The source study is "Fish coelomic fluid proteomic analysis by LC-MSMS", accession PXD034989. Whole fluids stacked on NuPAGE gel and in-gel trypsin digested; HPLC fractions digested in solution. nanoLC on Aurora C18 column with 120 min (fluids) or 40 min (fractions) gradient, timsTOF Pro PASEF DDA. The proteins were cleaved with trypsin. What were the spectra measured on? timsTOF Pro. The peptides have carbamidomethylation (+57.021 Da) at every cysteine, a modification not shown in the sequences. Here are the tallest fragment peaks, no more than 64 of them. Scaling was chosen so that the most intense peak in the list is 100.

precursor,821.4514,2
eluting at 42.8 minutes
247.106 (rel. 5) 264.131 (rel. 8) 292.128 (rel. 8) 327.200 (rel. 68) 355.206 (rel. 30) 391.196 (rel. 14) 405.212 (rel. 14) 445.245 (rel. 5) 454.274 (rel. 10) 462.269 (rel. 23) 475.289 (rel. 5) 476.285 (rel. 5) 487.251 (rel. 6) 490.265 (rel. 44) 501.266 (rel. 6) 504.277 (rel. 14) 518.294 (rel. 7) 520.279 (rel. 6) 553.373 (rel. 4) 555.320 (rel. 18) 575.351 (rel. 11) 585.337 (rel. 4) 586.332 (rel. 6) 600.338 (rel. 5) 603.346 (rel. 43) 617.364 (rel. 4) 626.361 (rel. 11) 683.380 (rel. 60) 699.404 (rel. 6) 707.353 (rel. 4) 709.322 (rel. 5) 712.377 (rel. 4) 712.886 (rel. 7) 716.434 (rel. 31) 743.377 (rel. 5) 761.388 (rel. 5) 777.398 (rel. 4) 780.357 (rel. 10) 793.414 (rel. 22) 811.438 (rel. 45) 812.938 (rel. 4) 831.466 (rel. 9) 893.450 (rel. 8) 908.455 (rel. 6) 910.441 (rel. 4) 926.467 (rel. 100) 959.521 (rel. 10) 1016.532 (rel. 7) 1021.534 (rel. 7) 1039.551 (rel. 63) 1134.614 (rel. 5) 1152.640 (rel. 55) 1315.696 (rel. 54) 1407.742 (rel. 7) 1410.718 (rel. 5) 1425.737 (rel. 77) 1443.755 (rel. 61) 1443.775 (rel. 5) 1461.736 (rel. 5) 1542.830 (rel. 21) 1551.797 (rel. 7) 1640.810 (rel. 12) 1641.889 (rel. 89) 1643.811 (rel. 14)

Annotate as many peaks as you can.
355.206  y3
454.274  y4
555.320  y5
626.361  y6
683.380  y7
811.438  y8
926.467  y9
1039.551  y10
520.279  y10++
1152.640  y11
1315.696  y12
1443.755  y13
1542.830  y14
327.200  b3
490.265  b4
603.346  b5
716.434  b6
831.466  b7
959.521  b8
1016.532  b9
712.886  b13++
908.455  y9-H2O
1021.534  y10-H2O
1134.614  y11-H2O
1425.737  y13-H2O
585.337  b5-H2O
586.332  b5-NH3
699.404  b6-NH3
1407.742  b13-NH3
462.269  a4
575.351  a5
812.938  precursor-NH3++
1641.889  precursor
292.128  internal-QY
391.196  internal-VQY
405.212  internal-QYL
504.277  internal-VQYL
518.294  internal-QYLL

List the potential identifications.
VVQYLLDQGATVHAK (0.99)

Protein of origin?
asparaginase (lpp60, A0A1S3SNY5, Salmo salar), residues 488 to 502 (shared; other genes: 1).

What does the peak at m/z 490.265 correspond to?
m/z 490.265 is labelled b4, which refers to the first 4 residues (VVQY), charge 1+.

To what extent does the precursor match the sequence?
Error in ppm: -0.2 (calculated m/z 821.4516).

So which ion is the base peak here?
m/z 926.467 is identified as y9, representing the last 9 residues (DQGATVHAK), charge 1+.